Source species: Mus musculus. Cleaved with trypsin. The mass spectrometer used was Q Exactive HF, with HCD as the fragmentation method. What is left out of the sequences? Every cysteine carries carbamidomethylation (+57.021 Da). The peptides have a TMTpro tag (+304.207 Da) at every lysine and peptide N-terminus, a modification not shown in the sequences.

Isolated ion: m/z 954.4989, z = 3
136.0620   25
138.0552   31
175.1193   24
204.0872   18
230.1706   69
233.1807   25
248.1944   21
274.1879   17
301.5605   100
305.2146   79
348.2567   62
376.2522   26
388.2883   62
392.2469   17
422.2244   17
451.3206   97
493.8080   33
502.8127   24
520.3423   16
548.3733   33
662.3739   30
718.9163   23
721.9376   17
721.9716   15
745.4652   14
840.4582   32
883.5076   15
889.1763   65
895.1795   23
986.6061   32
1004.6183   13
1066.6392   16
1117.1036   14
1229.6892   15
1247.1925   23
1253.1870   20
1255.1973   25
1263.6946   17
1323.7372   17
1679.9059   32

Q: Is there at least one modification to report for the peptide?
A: Yes. The peptide carries the following: phosphorylation on S12 and phosphorylation on S14.

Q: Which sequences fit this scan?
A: AKEEQELQDIQS[Phospho]RS[Phospho]K (0.99)

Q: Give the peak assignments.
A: 451.3206 [y1+], 305.2146 [whole tag], 348.2567 [a1+], 1679.9059 [b9+], 840.4582 [b9++], 662.3739 [b6++], 376.2522 [b1+], 718.9163 [b7++], 422.2244 [y4-H3PO4++], 1323.7372 [b6+], 520.3423 [y2-H3PO4+], 1066.6392 [b4+]

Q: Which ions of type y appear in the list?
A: y1.